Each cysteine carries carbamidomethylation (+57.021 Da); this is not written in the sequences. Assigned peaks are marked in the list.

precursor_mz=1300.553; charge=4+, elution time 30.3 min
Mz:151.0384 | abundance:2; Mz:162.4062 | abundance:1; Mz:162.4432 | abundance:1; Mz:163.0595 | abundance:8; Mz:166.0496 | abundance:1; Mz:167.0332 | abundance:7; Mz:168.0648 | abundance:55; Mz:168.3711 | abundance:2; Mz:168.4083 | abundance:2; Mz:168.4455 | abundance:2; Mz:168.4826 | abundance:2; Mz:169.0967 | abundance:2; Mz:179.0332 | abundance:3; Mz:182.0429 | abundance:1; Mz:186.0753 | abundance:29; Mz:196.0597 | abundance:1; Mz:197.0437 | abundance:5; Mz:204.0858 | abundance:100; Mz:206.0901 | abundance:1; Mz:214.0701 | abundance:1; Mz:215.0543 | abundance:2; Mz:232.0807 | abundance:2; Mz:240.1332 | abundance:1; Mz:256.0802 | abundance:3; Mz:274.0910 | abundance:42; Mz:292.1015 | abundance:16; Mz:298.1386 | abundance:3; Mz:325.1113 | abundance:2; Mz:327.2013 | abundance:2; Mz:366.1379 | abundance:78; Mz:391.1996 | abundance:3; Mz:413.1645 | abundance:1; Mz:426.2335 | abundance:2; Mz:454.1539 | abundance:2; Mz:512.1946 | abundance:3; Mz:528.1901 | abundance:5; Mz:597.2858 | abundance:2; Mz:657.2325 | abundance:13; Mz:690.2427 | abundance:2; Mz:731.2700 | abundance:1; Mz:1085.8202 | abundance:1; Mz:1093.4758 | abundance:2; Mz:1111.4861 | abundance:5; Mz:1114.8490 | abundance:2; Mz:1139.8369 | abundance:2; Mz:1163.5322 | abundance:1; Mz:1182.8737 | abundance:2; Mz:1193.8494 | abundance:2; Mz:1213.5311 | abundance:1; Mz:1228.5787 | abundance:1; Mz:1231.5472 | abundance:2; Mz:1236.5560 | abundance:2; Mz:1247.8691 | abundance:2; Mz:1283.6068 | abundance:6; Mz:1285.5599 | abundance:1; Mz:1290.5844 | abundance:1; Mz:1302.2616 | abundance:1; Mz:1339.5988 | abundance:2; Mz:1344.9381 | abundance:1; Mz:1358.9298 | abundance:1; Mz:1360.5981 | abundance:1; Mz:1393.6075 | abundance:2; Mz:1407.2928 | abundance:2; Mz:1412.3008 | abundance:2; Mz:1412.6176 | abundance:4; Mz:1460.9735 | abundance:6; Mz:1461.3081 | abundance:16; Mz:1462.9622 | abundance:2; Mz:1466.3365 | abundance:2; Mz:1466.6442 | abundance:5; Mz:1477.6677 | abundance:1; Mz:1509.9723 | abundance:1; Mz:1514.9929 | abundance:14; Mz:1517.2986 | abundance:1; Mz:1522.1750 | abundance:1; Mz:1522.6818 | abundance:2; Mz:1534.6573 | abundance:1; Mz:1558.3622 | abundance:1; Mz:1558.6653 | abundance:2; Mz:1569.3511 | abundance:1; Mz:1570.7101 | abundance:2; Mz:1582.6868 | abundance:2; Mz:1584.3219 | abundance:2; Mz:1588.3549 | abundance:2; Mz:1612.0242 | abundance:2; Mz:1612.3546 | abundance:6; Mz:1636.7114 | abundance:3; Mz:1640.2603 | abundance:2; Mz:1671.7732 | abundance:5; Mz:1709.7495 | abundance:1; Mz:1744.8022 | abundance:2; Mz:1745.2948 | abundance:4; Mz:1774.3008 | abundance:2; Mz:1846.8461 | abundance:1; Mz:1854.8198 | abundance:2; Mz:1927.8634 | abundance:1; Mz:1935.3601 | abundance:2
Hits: no peptide assigned
Measured neutral mass: 5198.183 Da

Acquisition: Protein cleavage by trypsin. Fragmentation mode: HCD.